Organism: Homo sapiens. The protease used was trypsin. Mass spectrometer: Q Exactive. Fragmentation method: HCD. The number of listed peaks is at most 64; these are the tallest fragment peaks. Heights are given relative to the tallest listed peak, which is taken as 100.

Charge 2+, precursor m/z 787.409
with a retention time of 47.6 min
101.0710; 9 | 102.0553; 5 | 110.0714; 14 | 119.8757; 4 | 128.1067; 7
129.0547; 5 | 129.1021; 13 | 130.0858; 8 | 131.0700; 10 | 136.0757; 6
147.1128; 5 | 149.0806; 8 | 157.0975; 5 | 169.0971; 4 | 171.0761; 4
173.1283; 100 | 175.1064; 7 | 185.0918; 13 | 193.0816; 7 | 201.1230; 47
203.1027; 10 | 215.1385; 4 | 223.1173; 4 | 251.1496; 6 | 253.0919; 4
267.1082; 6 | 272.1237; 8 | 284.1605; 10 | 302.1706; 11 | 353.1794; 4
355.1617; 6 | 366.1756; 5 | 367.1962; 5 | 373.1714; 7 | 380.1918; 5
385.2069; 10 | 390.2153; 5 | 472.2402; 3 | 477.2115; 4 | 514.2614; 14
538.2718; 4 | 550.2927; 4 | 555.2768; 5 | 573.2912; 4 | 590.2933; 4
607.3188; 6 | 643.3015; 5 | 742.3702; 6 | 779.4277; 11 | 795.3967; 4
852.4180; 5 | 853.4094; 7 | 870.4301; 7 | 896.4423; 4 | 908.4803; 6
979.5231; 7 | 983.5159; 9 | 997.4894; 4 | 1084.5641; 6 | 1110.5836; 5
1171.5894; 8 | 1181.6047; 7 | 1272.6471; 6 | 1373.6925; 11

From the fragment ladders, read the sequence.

For precursor m/z 787.409 and charge 2+: neutral mass 1572.803 Da.

The y ions, taken from the C-terminus, build up from water plus a proton (19.018):
y2 193.0816: +174.0638 = a gap consistent with A + C, or S + S
y 514.2614: +321.1798 = an unresolved gap
y 643.3015: +129.0401 = E
y 742.3702: +99.0687 = V
y 870.4301: +128.0599 = Q
y 983.5159: +113.0858 = L/I
y 1084.5641: +101.0482 = T
y 1171.5894: +87.0253 = S
y 1272.6471: +101.0577 = T
y 1373.6925: +101.0454 = T
Whole peptide (MH+) minus the last y ion: 200.12 = a gap consistent with L/I + S, or T + V

The b ladder begins at 1.007 (a proton) and is read from the N-terminus:
b2 201.1230: +200.1157 = a gap consistent with L/I + S, or T + V
b3 302.1706: +101.0476 = T

That gives [gap 200.1157]TTSTLQVE[gap 321.1798][gap 174.0638]; these steps do not settle the rest. Mass does not tell L from I, so L stands for either.

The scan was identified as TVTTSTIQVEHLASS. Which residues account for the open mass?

- TV: calculated 200.116, observed 200.1157
- HLA: calculated 321.180, observed 321.1798
- SS: calculated 174.064, observed 174.0638
Its calculated mass is 1572.800 Da, and the precursor gives 1572.803.

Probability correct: 99%
Interpreted peaks:
- immonium Q, 101.07
- immonium E, 102.06
- immonium H, 110.07
- a2, 173.13
- internal TT-CO, 175.11
- internal TT-H2O, 185.09
- y2, 193.08
- b2, 201.12
- internal TT, 203.10
- internal TI, 215.14
- internal HL, 251.15
- internal EH, 267.11
- b3-H2O, 284.16
- b3, 302.17
- internal VEH, 366.18
- internal EHL, 380.19
- b4-H2O, 385.21
- b5-H2O, 472.24
- y5, 514.26
- b6-H2O, 573.29
- y6, 643.30
- y7, 742.37
- y8-H2O, 852.42
- y8-NH3, 853.41
- y8, 870.43
- y9, 983.52
- y10, 1084.56
- y11, 1171.59
- y12, 1272.65
- y13, 1373.69